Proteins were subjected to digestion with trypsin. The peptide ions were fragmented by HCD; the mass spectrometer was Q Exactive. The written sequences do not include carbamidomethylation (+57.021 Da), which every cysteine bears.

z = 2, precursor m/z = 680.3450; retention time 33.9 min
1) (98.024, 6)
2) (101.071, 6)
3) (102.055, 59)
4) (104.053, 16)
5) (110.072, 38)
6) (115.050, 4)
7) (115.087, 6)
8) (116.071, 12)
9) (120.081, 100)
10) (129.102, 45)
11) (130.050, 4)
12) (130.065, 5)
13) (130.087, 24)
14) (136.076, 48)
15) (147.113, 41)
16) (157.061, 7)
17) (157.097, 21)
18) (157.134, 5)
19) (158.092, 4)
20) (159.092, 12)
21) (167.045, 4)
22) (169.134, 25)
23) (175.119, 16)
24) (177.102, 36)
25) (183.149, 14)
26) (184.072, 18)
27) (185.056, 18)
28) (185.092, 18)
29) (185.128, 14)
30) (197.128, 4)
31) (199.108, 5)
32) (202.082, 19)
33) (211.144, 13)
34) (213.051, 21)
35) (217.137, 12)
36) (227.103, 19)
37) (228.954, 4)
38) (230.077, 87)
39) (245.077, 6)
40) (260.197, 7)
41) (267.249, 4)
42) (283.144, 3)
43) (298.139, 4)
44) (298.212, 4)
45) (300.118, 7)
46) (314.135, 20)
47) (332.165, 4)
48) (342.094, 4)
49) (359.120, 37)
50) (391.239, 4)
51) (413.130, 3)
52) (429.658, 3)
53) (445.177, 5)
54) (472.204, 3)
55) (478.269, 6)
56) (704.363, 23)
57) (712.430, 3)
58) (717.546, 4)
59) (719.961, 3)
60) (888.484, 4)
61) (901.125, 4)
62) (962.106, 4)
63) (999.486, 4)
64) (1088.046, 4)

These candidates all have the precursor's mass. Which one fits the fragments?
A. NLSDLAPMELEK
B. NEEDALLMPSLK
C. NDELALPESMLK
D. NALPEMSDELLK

Choice C, NDELALPESMLK.

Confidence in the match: confident
Assigned peaks:
mz,ion
230.077,b2
102.055,imm(E)
129.102,y1-18
147.113,y1
359.120,b3
130.087,y1-17
704.363,y6
213.051,b2-17
314.135,int(PES)
202.082,a2
104.053,imm(M)
260.197,y2
478.269,y4
445.177,int(PESM)
342.094,b3-17
888.484,y8
298.212,int(LAL)
391.239,y3
332.165,int(SML)
472.204,b4